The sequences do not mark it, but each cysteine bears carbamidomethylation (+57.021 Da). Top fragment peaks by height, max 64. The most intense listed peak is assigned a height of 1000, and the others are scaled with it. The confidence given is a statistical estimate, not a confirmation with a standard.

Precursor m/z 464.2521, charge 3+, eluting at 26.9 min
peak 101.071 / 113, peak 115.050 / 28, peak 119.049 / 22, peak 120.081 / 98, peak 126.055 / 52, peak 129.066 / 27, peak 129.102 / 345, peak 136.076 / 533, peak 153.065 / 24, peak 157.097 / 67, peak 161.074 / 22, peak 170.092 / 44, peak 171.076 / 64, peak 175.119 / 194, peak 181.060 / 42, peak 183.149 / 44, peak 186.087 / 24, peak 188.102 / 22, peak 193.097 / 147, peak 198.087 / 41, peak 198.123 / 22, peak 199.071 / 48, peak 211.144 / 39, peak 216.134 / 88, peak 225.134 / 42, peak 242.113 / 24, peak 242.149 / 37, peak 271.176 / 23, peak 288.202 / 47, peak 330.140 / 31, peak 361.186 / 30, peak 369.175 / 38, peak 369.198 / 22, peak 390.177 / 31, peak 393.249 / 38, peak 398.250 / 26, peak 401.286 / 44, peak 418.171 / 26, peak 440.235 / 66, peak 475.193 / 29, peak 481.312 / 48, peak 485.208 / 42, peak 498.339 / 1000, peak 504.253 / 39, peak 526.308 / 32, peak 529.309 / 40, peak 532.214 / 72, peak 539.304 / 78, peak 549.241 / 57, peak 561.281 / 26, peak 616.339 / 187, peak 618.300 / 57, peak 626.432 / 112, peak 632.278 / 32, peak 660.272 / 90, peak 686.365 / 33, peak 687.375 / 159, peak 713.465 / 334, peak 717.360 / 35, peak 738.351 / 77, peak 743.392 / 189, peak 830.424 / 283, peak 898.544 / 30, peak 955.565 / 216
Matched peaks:
mz,ion
175.119,y1
288.202,y2
401.286,y3
498.339,y4
626.432,y5
713.465,y6
898.544,y8
955.565,y9
271.176,y2-17
481.312,y4-17
198.087,b2-18
199.071,b2-17
418.171,b4-18
475.193,b5-18
532.214,b6-18
660.272,b7-18
101.071,a1
188.102,a2
115.050,internal GG
183.149,internal PI-28
186.087,internal GQ
198.123,internal SK-18
211.144,internal PI
216.134,internal SK
330.140,internal GGQS
136.076,Imm-Y
Putative peptide: QSGYGGQSKPILR, probability 99%
Formula: C60H99N19O19
Error: -1.4 ppm
Share of listed intensity explained: 55%
Bond coverage: 8 of 12
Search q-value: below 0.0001
Protein match: 60S ribosomal protein L44 (G4VMB5)
Location: 47-59
Precursor neutral mass: 1389.734 Da
Likely co-fragmented peptide: GALASSAPVR (2+), giving b2 129.066, b3 242.149, y5 529.309, y6 616.339, y7 687.375

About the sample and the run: The biological source of the sample is Schistosoma mansoni. Recorded for this sample: material: esophageal fragment of adult worm; time: adult, 45 days after mouse infection. enzyme=trypsin. These spectra were measured on Q Exactive HF.